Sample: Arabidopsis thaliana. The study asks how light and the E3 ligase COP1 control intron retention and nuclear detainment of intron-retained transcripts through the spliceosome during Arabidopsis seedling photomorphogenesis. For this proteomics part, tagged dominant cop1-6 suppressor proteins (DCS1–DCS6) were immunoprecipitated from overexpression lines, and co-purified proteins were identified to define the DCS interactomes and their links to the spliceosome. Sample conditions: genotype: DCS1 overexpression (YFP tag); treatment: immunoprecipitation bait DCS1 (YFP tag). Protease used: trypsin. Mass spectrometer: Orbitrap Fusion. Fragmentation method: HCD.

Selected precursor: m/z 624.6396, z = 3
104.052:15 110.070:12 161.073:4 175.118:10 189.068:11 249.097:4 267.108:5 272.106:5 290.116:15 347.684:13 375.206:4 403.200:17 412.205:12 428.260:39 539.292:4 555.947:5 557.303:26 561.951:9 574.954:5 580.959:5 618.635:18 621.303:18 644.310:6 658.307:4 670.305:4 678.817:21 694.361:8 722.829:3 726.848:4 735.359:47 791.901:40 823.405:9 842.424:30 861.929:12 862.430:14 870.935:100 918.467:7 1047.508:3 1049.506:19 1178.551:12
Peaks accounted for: y15^2 (870.935), y12^2 (735.359), y13^2 (791.901), y4 (428.260), y14^2 (842.424), y5 (557.303), y11^2 (678.817), b9 (1049.506), p-H2O^3 (618.635), y10^2 (621.303), b4 (403.200), b3 (290.116), imm M (104.052), y15-H2O^2+i (862.430), y6^2 (347.684), b10 (1178.551), y7^2 (412.205), y15-H2O^2 (861.929), imm H (110.070), b2 (189.068), y1 (175.118), y14^3 (561.951), y7 (823.405), y6 (694.361), int. EH (267.108), b3-H2O (272.106), y15^3 (580.959), y11-NH3^2 (670.305), y12-NH3^2 (726.848), y5-H2O (539.292), int. EH-H2O (249.097), a2 (161.073), a4 (375.206), b11^2 (658.307), b12^2 (722.829)
Match: MGTLIDRFDEHEGPVR (confidence 0.99)
PTMs: none
Elemental formula: C80H126N24O26S
Calculated mass: 1870.8996 Da
Mass error: -1.4 ppm
Cleavages seen: 11 of 15
Measured neutral mass: 1870.897 Da